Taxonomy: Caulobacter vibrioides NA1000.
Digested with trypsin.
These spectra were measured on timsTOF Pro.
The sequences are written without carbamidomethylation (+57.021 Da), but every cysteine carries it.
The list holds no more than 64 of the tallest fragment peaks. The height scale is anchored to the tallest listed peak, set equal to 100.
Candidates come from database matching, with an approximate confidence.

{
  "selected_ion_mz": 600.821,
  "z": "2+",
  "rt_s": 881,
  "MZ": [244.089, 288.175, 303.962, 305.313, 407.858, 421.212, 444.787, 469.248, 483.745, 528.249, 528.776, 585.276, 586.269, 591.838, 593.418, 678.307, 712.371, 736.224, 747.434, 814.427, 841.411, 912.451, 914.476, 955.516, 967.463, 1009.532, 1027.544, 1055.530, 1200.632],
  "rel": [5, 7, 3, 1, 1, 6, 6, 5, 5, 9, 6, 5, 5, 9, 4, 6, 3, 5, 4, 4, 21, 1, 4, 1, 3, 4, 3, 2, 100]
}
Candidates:
- RNQELAEAAAK: 0.90
Formula: C49H85N17O18; Calculated monoisotopic mass: 1199.6258 Da; Matched intensity: 58%; Bond coverage: 4 of 10; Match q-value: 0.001; Protein match: Methyl-accepting chemotaxis protein (CCNA_00348, A0A0H3C535); Taxon: Caulobacter vibrioides; Measured neutral mass: 1199.627 Da
Explained peaks: {"1200.632": "parent", "841.411": "b7", "528.249": "b4", "421.212": "b7^2+", "712.371": "b6", "912.451": "b8"}